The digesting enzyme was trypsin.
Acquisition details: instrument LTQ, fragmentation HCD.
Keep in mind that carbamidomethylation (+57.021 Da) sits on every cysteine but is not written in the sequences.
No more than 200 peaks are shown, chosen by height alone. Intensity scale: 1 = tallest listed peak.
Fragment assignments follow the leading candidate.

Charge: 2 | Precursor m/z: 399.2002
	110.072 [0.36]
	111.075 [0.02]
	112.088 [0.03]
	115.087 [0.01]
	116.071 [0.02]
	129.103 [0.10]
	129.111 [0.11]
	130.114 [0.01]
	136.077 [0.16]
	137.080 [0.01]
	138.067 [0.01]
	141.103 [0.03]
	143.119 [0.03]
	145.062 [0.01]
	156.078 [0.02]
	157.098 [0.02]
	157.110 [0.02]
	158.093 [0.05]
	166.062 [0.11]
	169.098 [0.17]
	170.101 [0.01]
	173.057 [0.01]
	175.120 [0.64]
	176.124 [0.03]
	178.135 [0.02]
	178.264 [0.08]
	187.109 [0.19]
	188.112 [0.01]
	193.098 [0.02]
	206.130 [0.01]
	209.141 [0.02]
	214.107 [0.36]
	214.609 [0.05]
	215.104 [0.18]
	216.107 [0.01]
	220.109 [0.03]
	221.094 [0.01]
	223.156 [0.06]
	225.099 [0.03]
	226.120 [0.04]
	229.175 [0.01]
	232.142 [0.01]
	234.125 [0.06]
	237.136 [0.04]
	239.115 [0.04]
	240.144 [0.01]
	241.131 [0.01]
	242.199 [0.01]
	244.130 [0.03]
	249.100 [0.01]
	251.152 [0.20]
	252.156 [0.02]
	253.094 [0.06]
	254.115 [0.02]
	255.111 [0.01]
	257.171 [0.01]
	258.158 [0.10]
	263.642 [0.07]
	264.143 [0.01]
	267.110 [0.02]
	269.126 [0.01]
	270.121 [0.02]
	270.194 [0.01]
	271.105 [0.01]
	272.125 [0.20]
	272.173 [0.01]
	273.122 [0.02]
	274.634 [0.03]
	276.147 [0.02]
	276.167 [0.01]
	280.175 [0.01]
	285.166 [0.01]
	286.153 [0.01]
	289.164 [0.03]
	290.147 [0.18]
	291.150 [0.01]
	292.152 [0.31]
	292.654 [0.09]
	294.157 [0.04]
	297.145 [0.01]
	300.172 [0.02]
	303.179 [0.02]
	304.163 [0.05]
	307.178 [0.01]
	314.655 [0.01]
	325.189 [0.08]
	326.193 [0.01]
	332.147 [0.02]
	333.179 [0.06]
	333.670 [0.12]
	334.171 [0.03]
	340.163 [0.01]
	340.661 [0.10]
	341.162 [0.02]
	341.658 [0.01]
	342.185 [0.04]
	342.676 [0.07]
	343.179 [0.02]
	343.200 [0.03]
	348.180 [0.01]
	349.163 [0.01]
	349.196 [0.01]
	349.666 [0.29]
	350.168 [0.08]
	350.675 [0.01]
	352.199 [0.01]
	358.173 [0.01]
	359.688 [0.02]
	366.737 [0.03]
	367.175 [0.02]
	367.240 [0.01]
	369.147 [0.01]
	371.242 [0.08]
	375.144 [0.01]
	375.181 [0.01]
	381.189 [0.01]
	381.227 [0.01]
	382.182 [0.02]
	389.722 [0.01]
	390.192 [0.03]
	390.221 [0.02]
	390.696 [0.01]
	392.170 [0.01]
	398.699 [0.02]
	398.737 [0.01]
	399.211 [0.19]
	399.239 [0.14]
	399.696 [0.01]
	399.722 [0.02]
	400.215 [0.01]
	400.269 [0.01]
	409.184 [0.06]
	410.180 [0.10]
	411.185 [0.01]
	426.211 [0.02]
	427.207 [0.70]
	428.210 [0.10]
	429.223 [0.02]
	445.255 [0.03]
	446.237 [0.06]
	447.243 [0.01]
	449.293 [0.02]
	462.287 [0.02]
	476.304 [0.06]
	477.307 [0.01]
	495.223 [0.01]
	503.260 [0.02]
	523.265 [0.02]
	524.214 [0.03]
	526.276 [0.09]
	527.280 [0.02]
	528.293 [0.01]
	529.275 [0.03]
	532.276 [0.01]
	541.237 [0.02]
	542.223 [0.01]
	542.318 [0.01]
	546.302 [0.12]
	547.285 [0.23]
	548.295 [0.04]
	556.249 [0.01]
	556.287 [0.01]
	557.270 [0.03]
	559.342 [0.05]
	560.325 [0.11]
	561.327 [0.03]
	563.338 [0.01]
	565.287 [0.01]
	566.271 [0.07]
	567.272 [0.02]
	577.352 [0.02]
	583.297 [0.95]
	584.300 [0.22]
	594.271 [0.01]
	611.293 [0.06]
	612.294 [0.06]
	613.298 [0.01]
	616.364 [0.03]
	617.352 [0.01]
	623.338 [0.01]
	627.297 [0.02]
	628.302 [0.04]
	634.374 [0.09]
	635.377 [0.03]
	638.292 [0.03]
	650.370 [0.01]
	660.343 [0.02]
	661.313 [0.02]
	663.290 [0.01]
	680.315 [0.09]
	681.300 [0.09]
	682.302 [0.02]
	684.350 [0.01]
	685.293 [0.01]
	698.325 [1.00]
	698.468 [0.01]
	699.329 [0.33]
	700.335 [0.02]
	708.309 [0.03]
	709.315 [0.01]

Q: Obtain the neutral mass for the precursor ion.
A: The calculation (m/z − 1.00728) × 2 returns 796.386 Da.

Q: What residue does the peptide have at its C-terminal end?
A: The residue is arginine (R).

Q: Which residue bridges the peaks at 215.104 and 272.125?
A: gap=57.021; residue=glycine (G); residue mass=57.021

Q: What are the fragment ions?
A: y1 +R (175.120), y2 +D (290.147), y3 +H (427.207), y4 +V (526.276), y4(2+) (263.642), y5 +G (583.297), y5(2+) (292.152), y6 +D (698.325), y6(2+) (349.666), b2 +VD (215.104), b3 +G (272.125), y1-H2O (157.110), y1-NH3 (158.093), y2-NH3 (273.122), y3-NH3 (410.180), y5-H2O (565.287), y5-NH3 (566.271), y6-H2O (680.315), y6-NH3 (681.300), y6-H2O(2+) (340.661), b3-H2O (254.115), a2 (187.109), a3 (244.130), precursor-H2O(2+) (390.192), internal GV-CO (129.103), internal DG-CO (145.062), internal GV (157.098), internal DG (173.057), internal VH-CO (209.141), internal HD-CO (225.099), internal VH (237.136), internal HD (253.094), internal GVH (294.157), internal DGVH (409.184), Imm-H (110.072), Imm-R-NH3 (112.088), Imm-H M+1 (111.075), y1 M+1 (176.124), a2 M+1 (188.112), b2 M+1 (216.107), y4(2+) M+1 (264.143), y2 M+1 (291.150), y5(2+) M+1 (292.654), y6-H2O(2+) M+1 (341.162), y6(2+) M+1 (350.168), precursor-H2O(2+) M+1 (390.696), y3-NH3 M+1 (411.185), y3 M+1 (428.210), y4 M+1 (527.280), y5-NH3 M+1 (567.272), y5 M+1 (584.300), y6-NH3 M+1 (682.302), y6 M+1 (699.329), y6 M+2 (700.335)

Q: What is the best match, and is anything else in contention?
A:
- VDGVHDR	0.99

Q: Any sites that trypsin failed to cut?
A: Count: 0.